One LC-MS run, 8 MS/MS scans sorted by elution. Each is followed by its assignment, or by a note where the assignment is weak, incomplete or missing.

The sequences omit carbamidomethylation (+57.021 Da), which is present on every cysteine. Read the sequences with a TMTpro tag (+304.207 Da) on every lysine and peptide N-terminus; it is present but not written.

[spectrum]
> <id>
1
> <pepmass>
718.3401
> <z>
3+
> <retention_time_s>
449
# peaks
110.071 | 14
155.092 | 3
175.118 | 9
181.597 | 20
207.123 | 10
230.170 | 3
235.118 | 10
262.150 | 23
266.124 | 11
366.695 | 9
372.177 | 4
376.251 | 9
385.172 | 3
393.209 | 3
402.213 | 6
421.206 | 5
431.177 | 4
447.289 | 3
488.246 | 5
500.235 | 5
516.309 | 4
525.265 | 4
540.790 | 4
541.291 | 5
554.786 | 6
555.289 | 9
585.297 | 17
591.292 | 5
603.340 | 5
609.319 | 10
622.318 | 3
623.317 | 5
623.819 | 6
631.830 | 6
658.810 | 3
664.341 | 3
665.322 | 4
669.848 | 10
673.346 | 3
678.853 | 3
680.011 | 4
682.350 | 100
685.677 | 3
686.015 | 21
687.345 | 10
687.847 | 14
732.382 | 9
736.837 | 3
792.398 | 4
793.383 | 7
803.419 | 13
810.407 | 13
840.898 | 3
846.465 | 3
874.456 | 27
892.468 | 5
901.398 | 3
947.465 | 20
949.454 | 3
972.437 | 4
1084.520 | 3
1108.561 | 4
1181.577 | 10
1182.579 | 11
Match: AAS(+79.97)SEAAPHHQPPPESR (moderate, 80%); else AASS(+79.97)EAAPHHQPPPESR (very low, 20%)
Peak labels for the first candidate: 110.071 [H immonium], 175.118 [y(1)], 207.123 [internal PH-CO], 235.118 [internal PH], 262.150 [y(2)], 266.124 [internal HQ], 372.177 [internal PHH], 376.251 [b(1)], 421.206 [internal PPPE], 447.289 [b(2)], 488.246 [y(4)], 500.235 [internal PHHQ], 516.309 [b(3)-H3PO4], 554.786 [b(9)-H3PO4^2+], 585.297 [y(5)], 591.292 [y(10)^2+], 603.340 [b(4)-H3PO4], 623.317 [b(10)-H3PO4^2+], 623.819 [b(10)-H3PO4^2+ 13C], 664.341 [y(6)-H2O], 665.322 [y(6)-NH3], 682.350 [y(6)], 685.677 [parent-H3PO4^3+], 687.345 [b(11)-H3PO4^2+], 687.847 [b(11)-H3PO4^2+ 13C], 732.382 [b(5)-H3PO4], 792.398 [y(7)-H2O], 793.383 [y(7)-NH3], 803.419 [b(6)-H3PO4], 810.407 [y(7)], 874.456 [b(7)-H3PO4], 901.398 [b(6)], 947.465 [y(8)], 972.437 [b(7)], 1084.520 [y(9)], 1108.561 [b(9)-H3PO4], 1181.577 [y(10)], 1182.579 [y(10) 13C]

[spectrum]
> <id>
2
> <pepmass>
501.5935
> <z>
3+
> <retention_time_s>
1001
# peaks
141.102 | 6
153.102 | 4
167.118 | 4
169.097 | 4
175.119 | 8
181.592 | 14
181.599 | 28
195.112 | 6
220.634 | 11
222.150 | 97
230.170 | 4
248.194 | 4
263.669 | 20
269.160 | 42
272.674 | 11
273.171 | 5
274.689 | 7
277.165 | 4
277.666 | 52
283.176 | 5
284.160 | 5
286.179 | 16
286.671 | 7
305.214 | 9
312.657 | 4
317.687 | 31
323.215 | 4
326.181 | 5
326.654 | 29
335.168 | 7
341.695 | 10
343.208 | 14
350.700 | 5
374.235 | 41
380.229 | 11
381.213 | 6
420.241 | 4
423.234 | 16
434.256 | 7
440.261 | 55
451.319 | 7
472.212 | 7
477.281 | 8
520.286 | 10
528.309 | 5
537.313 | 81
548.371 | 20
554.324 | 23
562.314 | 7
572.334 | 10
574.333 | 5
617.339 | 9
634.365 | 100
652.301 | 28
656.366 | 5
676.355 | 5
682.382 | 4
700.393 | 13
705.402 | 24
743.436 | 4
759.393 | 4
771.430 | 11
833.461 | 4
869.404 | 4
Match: S(+79.97)PTQAPPPPAR (very high, 99%)
Theoretical neutral mass: 1501.7615 Da
Precursor error: -1.9 ppm
Backbone bonds with an ion: 8 of 10
Residues whose order the peaks leave open: P2-T3, P9-A10
Peak labels: 141.102 [internal AP-CO], 167.118 [internal PP-CO], 169.097 [internal AP], 175.119 [y(1)], 195.112 [internal PP], 220.634 [y(4)^2+], 269.160 [y(5)^2+], 305.214 [cleaved tag], 317.687 [y(6)^2+], 326.181 [y(3)-NH3], 343.208 [y(3)], 423.234 [y(4)-NH3], 440.261 [y(4)], 472.212 [b(1)], 520.286 [y(5)-NH3], 537.313 [y(5)], 572.334 [b(3)-H3PO4], 617.339 [y(6)-NH3], 634.365 [y(6)], 652.301 [b(3)-H2O], 700.393 [b(4)-H3PO4], 705.402 [y(7)], 771.430 [b(5)-H3PO4], 833.461 [y(8)], 869.404 [b(5)]

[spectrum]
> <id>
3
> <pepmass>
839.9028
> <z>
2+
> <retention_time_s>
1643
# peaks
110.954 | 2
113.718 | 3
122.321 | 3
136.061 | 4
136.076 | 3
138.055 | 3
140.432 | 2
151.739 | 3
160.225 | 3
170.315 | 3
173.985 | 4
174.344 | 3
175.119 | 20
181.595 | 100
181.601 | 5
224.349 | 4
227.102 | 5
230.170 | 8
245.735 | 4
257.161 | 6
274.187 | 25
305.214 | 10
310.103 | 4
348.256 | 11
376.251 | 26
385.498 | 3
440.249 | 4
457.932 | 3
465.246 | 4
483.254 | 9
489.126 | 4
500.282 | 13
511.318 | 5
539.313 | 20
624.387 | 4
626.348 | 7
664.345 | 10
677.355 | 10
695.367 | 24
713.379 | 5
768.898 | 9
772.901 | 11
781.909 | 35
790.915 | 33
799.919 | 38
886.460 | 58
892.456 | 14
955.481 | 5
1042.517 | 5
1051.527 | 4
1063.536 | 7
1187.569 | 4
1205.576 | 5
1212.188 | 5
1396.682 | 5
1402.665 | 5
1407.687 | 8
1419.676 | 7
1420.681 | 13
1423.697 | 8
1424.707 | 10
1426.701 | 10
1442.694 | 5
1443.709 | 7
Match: AYSS(+79.97)PSTTPEVR (high, 90%)
Theoretical neutral mass: 1677.7936 Da
Precursor error: -1.5 ppm
Backbone bonds with an ion: 7 of 11
Residues whose order the peaks leave open: P5-T8, P9-E10
Peak labels: 136.076 [Y immonium], 175.119 [y(1)], 257.161 [y(2)-NH3], 274.187 [y(2)], 305.214 [cleaved tag], 348.256 [a(1)], 376.251 [b(1)], 483.254 [y(4)-NH3], 500.282 [y(4)], 511.318 [a(2)], 539.313 [b(2)], 626.348 [b(3)], 695.367 [b(4)-H3PO4], 790.915 [parent-H3PO4^2+], 886.460 [y(8)], 955.481 [y(9)-H3PO4], 1042.517 [y(10)-H3PO4], 1205.576 [y(11)-H3PO4]

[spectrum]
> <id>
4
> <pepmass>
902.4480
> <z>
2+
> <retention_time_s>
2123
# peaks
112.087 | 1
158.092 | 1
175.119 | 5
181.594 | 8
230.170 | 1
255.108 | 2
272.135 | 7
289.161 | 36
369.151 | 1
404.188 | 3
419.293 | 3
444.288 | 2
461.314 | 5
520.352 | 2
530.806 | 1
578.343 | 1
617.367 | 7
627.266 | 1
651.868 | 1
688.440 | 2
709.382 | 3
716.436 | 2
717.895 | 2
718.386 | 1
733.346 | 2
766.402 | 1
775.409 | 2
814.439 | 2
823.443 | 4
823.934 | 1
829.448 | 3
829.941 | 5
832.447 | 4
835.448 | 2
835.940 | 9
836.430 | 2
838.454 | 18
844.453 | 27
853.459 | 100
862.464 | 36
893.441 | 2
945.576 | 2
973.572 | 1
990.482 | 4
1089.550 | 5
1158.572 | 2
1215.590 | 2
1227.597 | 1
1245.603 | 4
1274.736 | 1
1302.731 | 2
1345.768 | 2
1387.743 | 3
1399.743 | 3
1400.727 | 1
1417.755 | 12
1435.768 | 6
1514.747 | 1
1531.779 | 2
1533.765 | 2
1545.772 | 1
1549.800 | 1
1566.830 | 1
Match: RSS(+79.97)VSGISLEDNR (moderate, 70%); else RS(+79.97)SVSGISLEDNR (very low, 30%)
Peak labels for the first candidate: 112.087 [R-NH3 immonium], 158.092 [y(1)-NH3], 175.119 [y(1)], 272.135 [y(2)-NH3], 289.161 [y(2)], 404.188 [y(3)], 461.314 [b(1)], 520.352 [a(2)], 530.806 [b(8)-H3PO4^2+], 617.367 [b(3)-H3PO4], 651.868 [b(10)-H3PO4^2+], 709.382 [b(11)-H3PO4^2+], 716.436 [b(4)-H3PO4], 733.346 [y(6)], 766.402 [b(12)-H3PO4^2+], 853.459 [parent-H3PO4^2+], 893.441 [parent-H2O^2+], 973.572 [b(7)-H3PO4], 990.482 [y(9)], 1089.550 [y(10)], 1158.572 [b(8)], 1245.603 [y(12)-H3PO4], 1302.731 [b(10)-H3PO4], 1417.755 [b(11)-H3PO4]

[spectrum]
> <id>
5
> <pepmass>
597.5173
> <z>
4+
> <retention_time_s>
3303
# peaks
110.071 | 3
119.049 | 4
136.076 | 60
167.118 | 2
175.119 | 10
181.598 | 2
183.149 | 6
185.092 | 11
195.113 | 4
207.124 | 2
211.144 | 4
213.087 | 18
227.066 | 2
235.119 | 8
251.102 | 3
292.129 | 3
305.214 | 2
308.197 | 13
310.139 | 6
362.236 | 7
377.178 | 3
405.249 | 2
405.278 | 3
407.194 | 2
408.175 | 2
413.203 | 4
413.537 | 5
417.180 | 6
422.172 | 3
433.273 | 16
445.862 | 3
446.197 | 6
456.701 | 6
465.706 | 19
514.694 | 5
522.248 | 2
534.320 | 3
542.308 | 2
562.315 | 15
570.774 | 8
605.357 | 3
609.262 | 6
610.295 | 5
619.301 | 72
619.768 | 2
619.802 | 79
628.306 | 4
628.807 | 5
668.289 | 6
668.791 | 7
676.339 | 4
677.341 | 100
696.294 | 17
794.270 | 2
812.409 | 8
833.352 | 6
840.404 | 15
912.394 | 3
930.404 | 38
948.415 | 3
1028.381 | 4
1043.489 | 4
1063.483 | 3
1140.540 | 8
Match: GAEDYPDPPLPHSYS(+79.97)SDR (high, 85%); else GAEDYPDPPLPHSYSS(+79.97)DR (very low, 10%)
Theoretical neutral mass: 2386.0439 Da
Precursor error: -1.6 ppm
Backbone bonds with an ion: 11 of 17
Residues whose order the peaks leave open: P6-D7, P9-L10, P11-H12, S13-S15, S16-D17
Peak labels for the first candidate: 110.071 [H immonium], 136.076 [Y immonium], 167.118 [internal PP-CO], 175.119 [y(1)], 183.149 [internal PL-CO], 185.092 [internal PD-CO], 195.113 [internal PP], 207.124 [internal PH-CO], 211.144 [internal PL], 213.087 [internal PD], 235.119 [internal PH], 251.102 [internal SY], 305.214 [cleaved tag], 308.197 [internal PPL], 310.139 [internal PDP], 362.236 [b(1)], 377.178 [y(3)], 405.249 [internal PPLP], 405.278 [a(2)], 407.194 [internal PDPP], 417.180 [y(7)-H3PO4^2+], 433.273 [b(2)], 445.862 [y(11)^3+], 446.197 [y(4)-H3PO4], 465.706 [y(8)-H3PO4^2+], 514.694 [y(8)^2+], 522.248 [y(9)-H3PO4^2+], 534.320 [a(3)], 542.308 [internal PPLPH], 562.315 [b(3)], 570.774 [y(10)-H3PO4^2+], 619.301 [y(11)-H3PO4^2+], 619.768 [y(10)^2+], 619.802 [y(11)-H3PO4^2+ 13C], 668.289 [y(11)^2+], 668.791 [y(11)^2+ 13C], 677.341 [b(4)], 696.294 [y(6)-H3PO4], 794.270 [y(6)], 812.409 [a(5)], 833.352 [y(7)-H3PO4], 840.404 [b(5)], 930.404 [y(8)-H3PO4], 1028.381 [y(8)], 1043.489 [y(9)-H3PO4], 1140.540 [y(10)-H3PO4]

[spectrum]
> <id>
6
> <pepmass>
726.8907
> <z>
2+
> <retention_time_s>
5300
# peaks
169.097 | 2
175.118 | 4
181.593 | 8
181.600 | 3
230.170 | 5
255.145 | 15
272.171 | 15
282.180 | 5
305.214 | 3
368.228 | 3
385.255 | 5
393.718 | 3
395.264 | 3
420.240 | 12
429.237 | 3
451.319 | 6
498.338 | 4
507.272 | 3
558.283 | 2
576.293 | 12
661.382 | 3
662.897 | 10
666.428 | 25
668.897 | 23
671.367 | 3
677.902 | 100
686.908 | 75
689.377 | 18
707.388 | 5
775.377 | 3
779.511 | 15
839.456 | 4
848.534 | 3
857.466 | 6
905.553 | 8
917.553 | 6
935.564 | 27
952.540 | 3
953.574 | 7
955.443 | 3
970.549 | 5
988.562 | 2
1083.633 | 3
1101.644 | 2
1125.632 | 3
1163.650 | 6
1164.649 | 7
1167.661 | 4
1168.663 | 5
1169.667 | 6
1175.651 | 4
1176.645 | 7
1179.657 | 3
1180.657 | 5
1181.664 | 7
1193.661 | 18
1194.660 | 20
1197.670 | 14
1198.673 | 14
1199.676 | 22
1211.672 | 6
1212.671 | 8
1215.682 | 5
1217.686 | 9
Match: DSS(+79.97)LPALLPR (very high, 99%)
Theoretical neutral mass: 1451.7710 Da
Precursor error: -2.8 ppm
Backbone bonds with an ion: 8 of 9
Residues whose order the peaks leave open: P5-A6
Peak labels: 169.097 [internal PA], 175.118 [y(1)], 255.145 [y(2)-NH3], 272.171 [y(2)], 282.180 [internal LPA], 305.214 [cleaved tag], 368.228 [y(3)-NH3], 385.255 [y(3)], 395.264 [internal LPAL], 420.240 [b(1)], 498.338 [y(4)], 507.272 [b(2)], 576.293 [b(3)-H3PO4], 666.428 [y(6)], 677.902 [parent-H3PO4^2+], 689.377 [b(4)-H3PO4], 779.511 [y(7)], 848.534 [y(8)-H3PO4], 857.466 [b(6)-H3PO4], 935.564 [y(9)-H3PO4], 955.443 [b(6)], 970.549 [b(7)-H3PO4], 1083.633 [b(8)-H3PO4]

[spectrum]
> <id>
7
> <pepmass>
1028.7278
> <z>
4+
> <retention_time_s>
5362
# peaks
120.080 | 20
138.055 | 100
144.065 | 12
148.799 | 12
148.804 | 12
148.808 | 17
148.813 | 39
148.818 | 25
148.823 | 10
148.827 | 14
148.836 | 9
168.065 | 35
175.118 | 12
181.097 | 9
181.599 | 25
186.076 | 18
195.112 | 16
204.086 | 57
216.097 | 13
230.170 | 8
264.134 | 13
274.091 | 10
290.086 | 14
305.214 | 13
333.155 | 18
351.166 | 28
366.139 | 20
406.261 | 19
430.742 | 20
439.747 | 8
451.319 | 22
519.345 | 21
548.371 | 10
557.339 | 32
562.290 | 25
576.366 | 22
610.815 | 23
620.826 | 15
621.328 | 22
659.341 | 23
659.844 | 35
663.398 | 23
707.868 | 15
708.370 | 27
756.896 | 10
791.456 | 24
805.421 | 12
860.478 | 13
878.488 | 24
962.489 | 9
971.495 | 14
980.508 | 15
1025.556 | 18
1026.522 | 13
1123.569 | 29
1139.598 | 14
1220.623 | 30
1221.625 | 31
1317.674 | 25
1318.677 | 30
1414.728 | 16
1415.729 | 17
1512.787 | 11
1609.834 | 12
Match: TLGSQSFNTSDSTMLT(+79.97)PPSS(+79.97)PPPPPPPNEEPATLR (very low, 20%); else TLGSQSFNTSDS(+79.97)TMLTPPSS(+79.97)PPPPPPPNEEPATLR (very low, 10%); else TLGSQSFNTSDSTMLTPPS(+79.97)S(+79.97)PPPPPPPNEEPATLR (very low, 10%); else TLGSQSFNTS(+79.97)DSTMLTPPSS(+79.97)PPPPPPPNEEPATLR (very low, 10%)
Peak labels for the first candidate: 120.080 [F immonium], 175.118 [y(1)], 305.214 [cleaved tag], 406.261 [b(1)], 519.345 [b(2)], 548.371 [a(3)], 557.339 [y(5)], 562.290 [y(10)^2+], 576.366 [b(3)], 610.815 [y(11)^2+], 659.341 [y(12)^2+], 659.844 [y(12)^2+ 13C], 663.398 [b(4)], 707.868 [y(13)^2+], 791.456 [b(5)], 860.478 [b(6)-H2O], 878.488 [b(6)], 1025.556 [b(7)], 1026.522 [y(9)], 1123.569 [y(10)], 1139.598 [b(8)], 1220.623 [y(11)], 1221.625 [y(11) 13C], 1317.674 [y(12)], 1318.677 [y(12) 13C], 1414.728 [y(13)], 1415.729 [y(13) 13C]

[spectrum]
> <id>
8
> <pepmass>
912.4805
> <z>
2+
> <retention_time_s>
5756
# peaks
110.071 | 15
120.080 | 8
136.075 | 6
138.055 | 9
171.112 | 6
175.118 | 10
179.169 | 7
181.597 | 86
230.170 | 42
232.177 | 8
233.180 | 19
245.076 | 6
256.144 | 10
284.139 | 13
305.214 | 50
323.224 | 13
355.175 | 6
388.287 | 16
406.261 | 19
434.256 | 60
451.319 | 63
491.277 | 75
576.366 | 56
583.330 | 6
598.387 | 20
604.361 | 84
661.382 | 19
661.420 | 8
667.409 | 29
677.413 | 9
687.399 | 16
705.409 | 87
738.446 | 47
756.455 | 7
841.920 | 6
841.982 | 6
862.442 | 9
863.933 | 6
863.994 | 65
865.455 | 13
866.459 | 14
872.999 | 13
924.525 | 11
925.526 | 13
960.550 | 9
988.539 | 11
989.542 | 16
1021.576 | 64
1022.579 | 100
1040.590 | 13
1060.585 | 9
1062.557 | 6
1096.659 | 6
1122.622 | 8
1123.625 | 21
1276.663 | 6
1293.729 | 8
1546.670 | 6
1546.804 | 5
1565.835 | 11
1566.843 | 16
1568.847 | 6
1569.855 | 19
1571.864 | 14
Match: EGITPWAS(+79.97)FK (very high, 99%)
Theoretical neutral mass: 1822.9516 Da
Precursor error: -2.8 ppm
Backbone bonds with an ion: 7 of 9
Residues whose order the peaks leave open: P5-W6, A7-S8
Peak labels: 120.080 [F immonium], 171.112 [internal GI], 256.144 [internal PW-CO], 284.139 [internal PW], 305.214 [cleaved tag], 355.175 [internal PWA], 406.261 [a(1)], 434.256 [b(1)], 451.319 [y(1)], 491.277 [b(2)], 576.366 [a(3)], 598.387 [y(2)], 604.361 [b(3)], 667.409 [y(3)-H3PO4], 677.413 [a(4)], 687.399 [b(4)-H2O], 705.409 [b(4)], 738.446 [y(4)-H3PO4], 924.525 [y(5)-H3PO4], 925.526 [y(5)-H3PO4 13C], 960.550 [a(6)], 988.539 [b(6)], 1021.576 [y(6)-H3PO4], 1122.622 [y(7)-H3PO4]

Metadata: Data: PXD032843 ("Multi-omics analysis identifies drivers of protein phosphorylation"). This one is from Mus musculus. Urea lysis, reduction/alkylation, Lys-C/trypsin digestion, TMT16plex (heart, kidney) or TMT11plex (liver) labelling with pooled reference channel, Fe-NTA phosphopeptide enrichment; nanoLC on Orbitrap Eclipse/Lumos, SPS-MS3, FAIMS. Conditions of this sample: strain: Collaborative Cross strains (mixed in multiplex); material: heart; treatment: fasted 6 hours; extract: Fe-NTA phosphopeptide enrichment; multiplexed samples: male and female mice of 58 Collaborative Cross strains plus pooled reference. Digestion protease: trypsin. MS2 fragmentation method: HCD.